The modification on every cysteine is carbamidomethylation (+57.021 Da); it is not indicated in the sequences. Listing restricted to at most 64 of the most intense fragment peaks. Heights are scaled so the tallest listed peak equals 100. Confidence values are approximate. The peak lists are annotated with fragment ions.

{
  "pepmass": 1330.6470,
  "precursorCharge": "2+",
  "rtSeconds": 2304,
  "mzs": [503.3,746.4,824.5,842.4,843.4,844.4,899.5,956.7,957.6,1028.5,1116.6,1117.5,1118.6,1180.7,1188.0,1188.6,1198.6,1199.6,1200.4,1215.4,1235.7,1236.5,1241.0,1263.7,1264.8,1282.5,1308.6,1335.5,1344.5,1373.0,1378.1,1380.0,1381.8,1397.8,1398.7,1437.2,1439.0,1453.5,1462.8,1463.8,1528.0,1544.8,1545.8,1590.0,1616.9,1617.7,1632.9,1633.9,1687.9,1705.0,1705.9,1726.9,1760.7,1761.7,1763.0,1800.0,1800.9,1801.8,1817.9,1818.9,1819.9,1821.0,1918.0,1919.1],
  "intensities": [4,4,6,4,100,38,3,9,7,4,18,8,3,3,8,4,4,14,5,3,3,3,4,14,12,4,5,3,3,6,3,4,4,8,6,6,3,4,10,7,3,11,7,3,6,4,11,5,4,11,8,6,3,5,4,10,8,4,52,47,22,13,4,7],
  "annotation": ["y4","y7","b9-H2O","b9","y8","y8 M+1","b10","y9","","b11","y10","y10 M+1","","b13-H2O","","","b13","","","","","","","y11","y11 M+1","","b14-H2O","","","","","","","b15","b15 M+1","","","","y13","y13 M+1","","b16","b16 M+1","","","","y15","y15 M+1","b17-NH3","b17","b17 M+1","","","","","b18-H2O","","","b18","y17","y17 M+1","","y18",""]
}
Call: TAADAAEIVGEGLQAFCIPGSVAEQR (high)
Modified residues: only the fixed ones; Error: -4.4 ppm; Backbone bonds with an ion: 11 of 25; Protein: GGGtGRT protein (B2M23_11425, A0AAC9W3C5); Residues: 73-98; Species: Eubacterium limosum; Precursor neutral mass: 2659.279 Da

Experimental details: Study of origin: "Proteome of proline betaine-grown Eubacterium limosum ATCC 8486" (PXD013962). Sample: Eubacterium limosum. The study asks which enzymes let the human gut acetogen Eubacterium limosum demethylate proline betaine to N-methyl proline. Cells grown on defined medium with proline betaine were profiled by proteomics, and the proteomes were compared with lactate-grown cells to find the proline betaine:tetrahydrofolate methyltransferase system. Recorded for this sample: strain: ATCC 8486; material: cells; medium: defined medium with 50 mM proline betaine; treatment: growth substrate proline betaine. Digested with trypsin. MS/MS acquired on Orbitrap Fusion. The fragment scans are low resolution (about ±0.5 m/z).